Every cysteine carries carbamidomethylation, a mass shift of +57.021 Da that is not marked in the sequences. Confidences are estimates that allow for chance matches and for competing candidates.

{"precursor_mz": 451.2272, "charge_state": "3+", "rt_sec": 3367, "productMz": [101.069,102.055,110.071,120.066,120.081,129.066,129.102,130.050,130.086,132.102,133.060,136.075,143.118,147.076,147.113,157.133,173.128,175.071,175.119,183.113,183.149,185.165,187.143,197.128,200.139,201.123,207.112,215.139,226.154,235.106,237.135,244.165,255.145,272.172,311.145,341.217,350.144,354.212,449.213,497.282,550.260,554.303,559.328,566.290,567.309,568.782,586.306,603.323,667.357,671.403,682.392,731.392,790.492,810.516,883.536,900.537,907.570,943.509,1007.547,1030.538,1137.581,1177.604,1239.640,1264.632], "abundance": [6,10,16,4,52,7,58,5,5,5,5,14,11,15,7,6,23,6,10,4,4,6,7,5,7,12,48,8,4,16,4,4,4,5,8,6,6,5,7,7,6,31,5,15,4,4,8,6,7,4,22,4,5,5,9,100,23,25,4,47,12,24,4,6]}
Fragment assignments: imm(F) (120.081) | a(2) (147.076) | b(2) (175.071) | y(1) (175.119) | y(2)-NH3 (255.145) | y(2) (272.172) | y(4) (497.282) | y(5) (554.303) | y(6) (682.392) | y(9) (943.509) | y(10) (1030.538) | y(11) (1177.604) | y(12) (1264.632)
Interpretation: SSFSGGFKGPQPR (prob. 90%)
Modified residues: none; Formula: C60H90N18O18; Theoretical neutral mass: 1350.6680 Da; Source protein: von Willebrand factor A domain-containing protein 5A (Vwa5a, Q99KC8); Species: Mus musculus; Order taken from the database: G5-F7, P10-Q11

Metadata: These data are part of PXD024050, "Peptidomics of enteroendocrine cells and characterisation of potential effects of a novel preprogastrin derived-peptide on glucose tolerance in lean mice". The biological material was derived from Mus musculus. Protease digestion: not performed. Spectra from Q Exactive.